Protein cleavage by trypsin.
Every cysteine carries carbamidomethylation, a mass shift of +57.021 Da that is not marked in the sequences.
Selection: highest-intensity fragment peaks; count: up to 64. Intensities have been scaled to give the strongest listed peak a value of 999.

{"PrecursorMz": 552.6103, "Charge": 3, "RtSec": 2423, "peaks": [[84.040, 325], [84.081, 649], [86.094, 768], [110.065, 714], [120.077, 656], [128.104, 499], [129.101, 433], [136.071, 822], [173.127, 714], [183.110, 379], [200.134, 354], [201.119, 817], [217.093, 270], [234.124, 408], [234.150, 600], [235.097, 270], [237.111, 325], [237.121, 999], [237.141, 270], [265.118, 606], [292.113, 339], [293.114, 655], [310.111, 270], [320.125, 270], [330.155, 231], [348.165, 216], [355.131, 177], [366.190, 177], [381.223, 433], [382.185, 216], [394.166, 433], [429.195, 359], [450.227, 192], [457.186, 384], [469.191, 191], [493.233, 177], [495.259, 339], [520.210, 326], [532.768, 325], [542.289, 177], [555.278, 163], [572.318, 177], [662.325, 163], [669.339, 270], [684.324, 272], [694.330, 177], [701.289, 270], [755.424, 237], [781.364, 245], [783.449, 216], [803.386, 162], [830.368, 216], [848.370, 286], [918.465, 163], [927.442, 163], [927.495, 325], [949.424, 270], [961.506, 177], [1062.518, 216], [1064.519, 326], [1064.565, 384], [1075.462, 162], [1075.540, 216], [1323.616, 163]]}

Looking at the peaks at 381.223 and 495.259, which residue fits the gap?
The distance between the peaks is 114.036, which fits the residue mass of asparagine (N), 114.043.

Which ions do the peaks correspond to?
y2 +SK: 234.150
y3 +F: 381.223
y4 +N: 495.259
y6 +FI: 755.424
y8 +GD: 927.442
y9 +H: 1064.519
y9++: 532.768
b2 +VT: 201.119
b4 +YE: 493.233
y1-H2O: 129.101
b2-H2O: 183.110
a2: 173.127
internal GDF: 320.125
internal TYE: 394.166
internal HGDF: 457.186
imm K-NH3: 84.081
imm L/I: 86.094

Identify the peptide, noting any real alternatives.
VTYEVHGDFINFSK
Probability correct: 99%

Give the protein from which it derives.
Outer membrane beta-barrel protein HofC (BB432_07690, A0AAX0RIE3, Helicobacter pylori), residues 30 to 43 (other genes whose proteins hold it: 13).